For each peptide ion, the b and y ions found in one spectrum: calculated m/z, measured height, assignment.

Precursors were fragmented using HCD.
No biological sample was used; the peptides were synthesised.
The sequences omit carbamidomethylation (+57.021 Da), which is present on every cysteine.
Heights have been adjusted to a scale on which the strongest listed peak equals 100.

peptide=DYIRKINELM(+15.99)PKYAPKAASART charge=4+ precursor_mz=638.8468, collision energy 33
120.066	4	y1
276.167	2	y2
279.098	12	b2
347.204	4	y3
352.706	5	y7++
392.182	2	b3
395.235	4	b6++
401.233	28	y8++
420.907	4	y12+++
434.236	30	y4
436.751	7	y9++
452.256	3	b7++
469.919	2	y13+++
505.273	57	y5
507.613	4	y14+++
516.777	8	b8++
518.283	6	y10++
548.283	5	b4
560.964	2	b13+++
573.319	10	b9++
576.310	100	y6
582.330	8	y11++
584.643	4	b14+++
616.994	5	b15+++
630.857	47	y12++
646.837	7	b10++
659.692	9	b16+++
676.378	10	b5
683.371	10	b17+++
695.363	3	b11++
704.405	27	y7
758.763	3	y20+++
759.411	5	b12++
760.916	3	y14++
789.462	5	b6
801.458	36	y8
840.943	4	b13++
872.495	12	y9
876.461	14	b14++
882.459	3	y16++
903.505	4	b7
1032.547	8	b8
1035.558	11	y10
1145.631	3	b9
1260.706	2	y12
1292.667	5	b10

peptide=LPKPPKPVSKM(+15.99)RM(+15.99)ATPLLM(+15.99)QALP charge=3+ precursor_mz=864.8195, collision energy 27
116.071	59	y1
211.144	26	b2
229.155	59	y2
339.239	63	b3
847.976	55	b15++
953.044	33	b17++
1009.586	100	b18++
1070.591	32	y10
1083.104	77	b19++
1182.652	81	b21++
1239.194	47	b22++

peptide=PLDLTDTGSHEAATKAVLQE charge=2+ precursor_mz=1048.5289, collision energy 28
148.060	2	y1
211.144	13	b2
276.119	36	y2
326.171	72	b3
389.203	33	y3
439.255	27	b4
488.271	7	y4
540.303	13	b5
559.309	8	y5
583.770	2	b11++
654.807	6	b13++
655.330	36	b6
687.404	14	y6
705.331	8	b14++
721.368	4	y14++
756.377	12	b7
769.378	24	b15++
788.451	16	y7
804.897	88	b16++
813.399	5	b8
829.405	7	y16++
854.431	100	b17++
859.488	10	y8
885.947	19	y17++
900.431	8	b9
910.973	85	b18++
930.525	13	y9
943.461	24	y18++
975.002	71	b19++
1000.003	6	y19++
1037.490	15	b10
1059.568	12	y10
1166.532	23	b11
1196.627	10	y11
1237.570	25	b12
1283.659	10	y12
1308.607	27	b13
1340.680	12	y13
1409.654	20	b14
1441.728	16	y14
1537.749	12	b15
1556.755	12	y15
1608.786	8	b16
1657.803	13	y16
1707.855	19	b17
1820.939	10	b18